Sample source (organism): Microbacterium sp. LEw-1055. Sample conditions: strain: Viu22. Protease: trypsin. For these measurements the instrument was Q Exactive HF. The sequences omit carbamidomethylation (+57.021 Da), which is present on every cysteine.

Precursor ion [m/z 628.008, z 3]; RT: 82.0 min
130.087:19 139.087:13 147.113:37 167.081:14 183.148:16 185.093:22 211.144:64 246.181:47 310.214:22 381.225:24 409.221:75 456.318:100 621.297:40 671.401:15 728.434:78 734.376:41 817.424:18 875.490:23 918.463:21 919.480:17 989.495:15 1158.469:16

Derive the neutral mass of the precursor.
A neutral mass of 1881.002 Da follows from (m/z − 1.00728) × 3.

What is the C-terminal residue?
K (lysine).

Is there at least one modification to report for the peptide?
No, there is none to report.

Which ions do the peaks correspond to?
y1 +K	147.113
y2 +V	246.181
y4 +PL	456.318
y6 +NT	671.401
y7 +G	728.434
y8 +F	875.490
b4	409.221
b6 +PD	621.297
b7 +I	734.376
y1-NH3	130.087
b8-H2O	817.424
b9-H2O	918.463
b10-H2O	989.495
a4	381.225
PL-CO internal	183.148
PL internal	211.144
PLV internal	310.214

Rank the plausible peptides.
1. TGIHPDITTAFGNTPLVK (prob. 99%)